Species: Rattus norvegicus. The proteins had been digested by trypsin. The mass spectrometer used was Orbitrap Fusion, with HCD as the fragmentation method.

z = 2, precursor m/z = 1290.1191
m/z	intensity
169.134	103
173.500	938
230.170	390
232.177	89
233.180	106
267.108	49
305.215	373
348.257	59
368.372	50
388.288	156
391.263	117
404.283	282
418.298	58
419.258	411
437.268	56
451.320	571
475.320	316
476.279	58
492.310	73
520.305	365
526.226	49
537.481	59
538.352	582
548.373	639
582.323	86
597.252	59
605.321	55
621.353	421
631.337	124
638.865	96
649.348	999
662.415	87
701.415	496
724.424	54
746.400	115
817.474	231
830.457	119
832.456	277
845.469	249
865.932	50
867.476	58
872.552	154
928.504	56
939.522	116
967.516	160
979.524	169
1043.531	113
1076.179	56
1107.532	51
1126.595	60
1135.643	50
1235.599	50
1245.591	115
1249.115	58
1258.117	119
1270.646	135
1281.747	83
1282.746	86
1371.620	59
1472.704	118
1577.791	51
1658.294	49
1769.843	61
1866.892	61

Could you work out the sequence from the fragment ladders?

For the precursor at m/z 1290.1191 in charge state 2+, the neutral mass is 2578.224 Da.

y-ion ladder, read starting at the C-terminus, from H2O plus a proton (19.018):
y1 451.320: +432.302 = K(+304.21)
y2 538.352: +87.032 = S
y3 701.415: +163.063 = Y
y4 832.456: +131.041 = M
y5 979.524: +147.068 = F
y6 1126.595: +147.071 = F
y8 1270.646: +144.051 = a gap that could be G + S
y10 1472.704: +202.058 = a gap that could be A + M, or D + S
MH+ minus the last y ion: 1106.53 = an unassigned stretch

The b series goes from the N-terminus, and its starting value is a proton (1.007):
b1 419.258: +418.251 = N with the terminal +304.21
b2 520.305: +101.047 = T
b3 649.348: +129.043 = E
b4 746.400: +97.052 = P
b5 845.469: +99.069 = V
b7 1107.532: +262.063 = a gap that could be D + M(+15.99), or M + M

Partial sequence: [TMTpro]-NTEPV<gap 262.063><gap 202.058><gap 144.051>FFMYSK[TMTpro].

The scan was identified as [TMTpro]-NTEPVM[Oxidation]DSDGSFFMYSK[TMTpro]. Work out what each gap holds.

M[Oxidation]D weighs 262.062, for the gap of 262.063.
SD weighs 202.059, for the gap of 202.058.
GS weighs 144.053, for the gap of 144.051.
Whole peptide: calculated 2578.222 Da, measured 2578.224.

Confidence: almost certain, 99%
Explained peaks: 305.22 = whole tag; 391.26 = a(1); 419.26 = b(1); 451.32 = y(1); 492.31 = a(2); 520.31 = b(2); 538.35 = y(2); 621.35 = a(3); 631.34 = b(3)-H2O; 649.35 = b(3); 701.42 = y(3); 746.40 = b(4); 817.47 = a(5); 832.46 = y(4); 845.47 = b(5); 928.50 = b(6)-CH4SO; 979.52 = y(5); 1043.53 = b(7)-CH4SO; 1107.53 = b(7); 1126.60 = y(6); 1245.59 = b(9)-CH4SO; 1258.12 = p-CH4SO++; 1270.65 = y(8); 1472.70 = y(10); 1769.84 = y(13)-CH4SO; 1866.89 = y(14)-CH4SO